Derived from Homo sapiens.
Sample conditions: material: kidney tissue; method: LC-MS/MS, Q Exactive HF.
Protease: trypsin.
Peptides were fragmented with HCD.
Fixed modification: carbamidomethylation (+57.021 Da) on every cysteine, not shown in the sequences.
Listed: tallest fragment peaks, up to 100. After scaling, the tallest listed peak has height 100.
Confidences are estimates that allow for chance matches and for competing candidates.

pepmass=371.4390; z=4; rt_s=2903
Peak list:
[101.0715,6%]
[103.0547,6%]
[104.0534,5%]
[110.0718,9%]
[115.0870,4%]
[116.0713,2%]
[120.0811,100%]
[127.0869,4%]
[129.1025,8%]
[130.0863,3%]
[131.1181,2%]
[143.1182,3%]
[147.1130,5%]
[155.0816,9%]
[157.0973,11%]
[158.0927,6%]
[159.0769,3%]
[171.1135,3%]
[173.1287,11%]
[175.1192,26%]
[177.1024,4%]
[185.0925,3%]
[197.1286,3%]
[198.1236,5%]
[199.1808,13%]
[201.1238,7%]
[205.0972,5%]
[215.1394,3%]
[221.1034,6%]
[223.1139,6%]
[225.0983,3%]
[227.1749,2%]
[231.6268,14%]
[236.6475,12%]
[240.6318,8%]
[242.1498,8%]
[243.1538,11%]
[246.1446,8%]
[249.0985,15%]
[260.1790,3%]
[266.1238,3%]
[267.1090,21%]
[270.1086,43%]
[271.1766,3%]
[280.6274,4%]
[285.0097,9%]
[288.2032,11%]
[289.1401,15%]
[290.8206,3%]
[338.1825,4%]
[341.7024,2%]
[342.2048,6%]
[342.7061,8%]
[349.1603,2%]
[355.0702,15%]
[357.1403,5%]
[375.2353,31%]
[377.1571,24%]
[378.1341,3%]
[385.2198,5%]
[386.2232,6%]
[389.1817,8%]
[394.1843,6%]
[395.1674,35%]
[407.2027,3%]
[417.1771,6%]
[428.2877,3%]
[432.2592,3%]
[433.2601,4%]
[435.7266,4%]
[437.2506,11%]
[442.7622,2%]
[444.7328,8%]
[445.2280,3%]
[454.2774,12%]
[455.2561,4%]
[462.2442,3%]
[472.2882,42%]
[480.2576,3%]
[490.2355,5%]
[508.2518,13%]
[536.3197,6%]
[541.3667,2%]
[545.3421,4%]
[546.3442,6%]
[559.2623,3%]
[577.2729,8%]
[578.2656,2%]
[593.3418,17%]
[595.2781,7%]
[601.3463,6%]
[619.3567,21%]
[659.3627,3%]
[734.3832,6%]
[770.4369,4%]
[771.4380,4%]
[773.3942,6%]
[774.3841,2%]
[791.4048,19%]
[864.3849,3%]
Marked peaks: 175.1192 (y1 +R) | 288.2032 (y2 +L) | 375.2353 (y3 +S) | 472.2882 (y4 +P) | 236.6475 (y4++) | 619.3567 (y5 +F) | 734.3832 (y6 +D) | 791.4048 (y7 +G) | 444.7328 (y8++ +P) | 267.1090 (b2 +EH) | 395.1674 (b3 +Q) | 508.2518 (b4 +I) | 595.2781 (b5 +S) | 864.3849 (b8 +PGD) | 158.0927 (y1-NH3) | 271.1766 (y2-NH3) | 454.2774 (y4-H2O) | 601.3463 (y5-H2O) | 773.3942 (y7-H2O) | 774.3841 (y7-NH3) | 435.7266 (y8-H2O++) | 249.0985 (b2-H2O) | 377.1571 (b3-H2O) | 577.2729 (b5-H2O) | 289.1401 (b5-H2O++) | 480.2576 (a4) | 127.0869 (internal PG-CO) | 155.0816 (internal PG) | 157.0973 (internal SP-CO) | 173.1287 (internal IS-CO) | 185.0925 (internal SP) | 201.1238 (internal IS) | 242.1498 (internal QI) | 266.1238 (internal HQ) | 270.1086 (internal PGD) | 357.1403 (internal SPGD) | 417.1771 (internal PGDF) | 101.0715 (imm(Q)) | 110.0718 (imm(H)) | 120.0811 (imm(F))
Ranking:
1) EHQISPGDFPSLR (0.99)
Molecular formula: C65H99N19O21 | Calculated mass: 1481.7263 Da | Precursor mass error: +0.4 ppm | Protein: EH domain-containing protein 1 (EHD1, Q9H4M9) | Location: 345-357 | Neutral mass: 1481.727 Da | Residues whose order the peaks leave open: E1-H2